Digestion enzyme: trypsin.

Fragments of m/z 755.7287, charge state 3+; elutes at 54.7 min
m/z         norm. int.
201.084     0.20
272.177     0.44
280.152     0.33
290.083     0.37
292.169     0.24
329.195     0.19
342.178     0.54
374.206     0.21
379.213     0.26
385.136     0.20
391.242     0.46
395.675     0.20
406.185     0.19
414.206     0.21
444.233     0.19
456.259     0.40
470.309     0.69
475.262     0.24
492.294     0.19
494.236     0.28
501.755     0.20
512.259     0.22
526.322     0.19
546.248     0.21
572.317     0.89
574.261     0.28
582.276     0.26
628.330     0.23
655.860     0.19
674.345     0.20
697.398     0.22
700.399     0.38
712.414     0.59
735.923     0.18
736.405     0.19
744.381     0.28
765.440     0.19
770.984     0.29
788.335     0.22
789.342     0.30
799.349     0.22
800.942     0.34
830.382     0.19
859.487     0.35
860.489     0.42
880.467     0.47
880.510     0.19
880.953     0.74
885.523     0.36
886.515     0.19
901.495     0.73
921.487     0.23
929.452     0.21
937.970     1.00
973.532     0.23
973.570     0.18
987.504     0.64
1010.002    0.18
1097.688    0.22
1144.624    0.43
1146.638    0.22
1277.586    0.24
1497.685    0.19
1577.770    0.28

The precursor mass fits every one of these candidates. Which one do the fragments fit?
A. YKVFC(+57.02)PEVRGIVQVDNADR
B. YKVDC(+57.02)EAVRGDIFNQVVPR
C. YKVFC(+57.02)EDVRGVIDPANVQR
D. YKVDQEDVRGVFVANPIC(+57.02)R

Answer: B (YKVDC(+57.02)EAVRGDIFNQVVPR). Tally of matched b and y ions: 4 for A, 10 for B, 3 for C and 3 for D.

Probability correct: 99%
Peak annotations: 272.177 is y2, 470.309 is y4, 712.414 is y6, 859.487 is y7, 1144.624 is y10, 700.399 is y12++, 735.923 is y13++, 880.467 is y15++, 937.970 is y16++, 987.504 is y17++, 292.169 is b2, 391.242 is b3, 929.452 is y16-NH3++, 374.206 is b3-NH3, 342.178 is internal NQV, 456.259 is internal EAVR